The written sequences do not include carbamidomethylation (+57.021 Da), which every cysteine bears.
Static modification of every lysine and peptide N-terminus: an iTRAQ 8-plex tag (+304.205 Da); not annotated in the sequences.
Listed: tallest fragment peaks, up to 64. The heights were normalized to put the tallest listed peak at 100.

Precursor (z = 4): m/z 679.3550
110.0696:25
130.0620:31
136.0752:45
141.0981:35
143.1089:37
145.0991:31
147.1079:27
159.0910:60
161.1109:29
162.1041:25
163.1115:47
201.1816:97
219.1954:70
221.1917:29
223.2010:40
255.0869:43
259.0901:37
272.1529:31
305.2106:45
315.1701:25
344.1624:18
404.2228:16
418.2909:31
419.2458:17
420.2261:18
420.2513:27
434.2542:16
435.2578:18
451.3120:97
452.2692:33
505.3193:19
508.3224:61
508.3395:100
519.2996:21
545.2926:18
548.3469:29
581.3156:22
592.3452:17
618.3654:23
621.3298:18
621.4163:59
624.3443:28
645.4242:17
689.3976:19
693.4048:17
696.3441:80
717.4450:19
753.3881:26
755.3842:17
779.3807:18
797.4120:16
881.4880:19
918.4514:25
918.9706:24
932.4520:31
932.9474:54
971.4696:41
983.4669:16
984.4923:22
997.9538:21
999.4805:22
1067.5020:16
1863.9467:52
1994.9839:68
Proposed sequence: FEDTWQEQRPIEMVLGK
P(correct): 0.99
Monoisotopic mass: 2713.4359 Da
Precursor mass error: -16.6 ppm
Explained intensity: 29%
Annotated peaks: [(159.0910, "immonium W"), (305.2106, "intact tag"), (451.3120, "y1"), (452.2692, "b1"), (508.3395, "y2"), (581.3156, "b2"), (621.4163, "y3"), (696.3441, "b3"), (779.3807, "b4-H2O"), (932.4520, "b12 2+"), (932.9474, "b12 2+ isotope"), (983.4669, "b5"), (997.9538, "b13 2+")]

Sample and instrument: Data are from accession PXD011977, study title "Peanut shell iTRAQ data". The specimen is from Arachis hypogaea. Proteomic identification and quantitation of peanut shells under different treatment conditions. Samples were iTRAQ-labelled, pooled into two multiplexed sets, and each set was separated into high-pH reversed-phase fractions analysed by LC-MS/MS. Experimental condition: run type: fraction series; material: shell; extract: high-pH reversed-phase peptide fraction; itraq channels: mixed treatment conditions. Peptides were produced with trypsin as the protease. Recorded on TripleTOF 5600.